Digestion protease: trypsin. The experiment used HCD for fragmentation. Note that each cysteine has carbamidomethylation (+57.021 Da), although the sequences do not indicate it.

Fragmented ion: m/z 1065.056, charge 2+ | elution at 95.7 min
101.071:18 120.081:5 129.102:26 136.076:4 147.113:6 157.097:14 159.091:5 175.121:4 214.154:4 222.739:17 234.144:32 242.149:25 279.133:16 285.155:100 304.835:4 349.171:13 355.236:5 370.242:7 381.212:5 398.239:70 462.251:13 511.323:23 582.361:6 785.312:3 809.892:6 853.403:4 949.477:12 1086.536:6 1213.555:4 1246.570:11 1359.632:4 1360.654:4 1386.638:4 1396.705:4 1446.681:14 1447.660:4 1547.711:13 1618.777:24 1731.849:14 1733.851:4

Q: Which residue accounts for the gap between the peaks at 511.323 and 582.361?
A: Delta = 71.038; match: alanine (A) (residue mass 71.037).

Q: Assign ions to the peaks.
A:
147.113	y1
234.144	y2
349.171	y3
462.251	y4
949.477	y9
1086.536	y10
1246.570	y11
1359.632	y12
1446.681	y13
1547.711	y14
1618.777	y15
809.892	y15++
1731.849	y16
157.097	b1
285.155	b2
398.239	b3
511.323	b4
582.361	b5
1396.705	b12
381.212	b3-NH3
129.102	a1
370.242	a3
214.154	int QI-CO
242.149	int QI
355.236	int QII
101.071	imm Q

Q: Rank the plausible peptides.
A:
  [+43.0058]-IQIIATSLCHTDATVIDSK: 90%

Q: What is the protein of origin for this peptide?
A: All-trans-retinol dehydrogenase [NAD(+)] ADH4 (ADH4, P08319), residues 39 to 57.

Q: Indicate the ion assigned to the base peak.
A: What appears at m/z 285.155 is b2, namely the first 2 residues (IQ), charge 1+.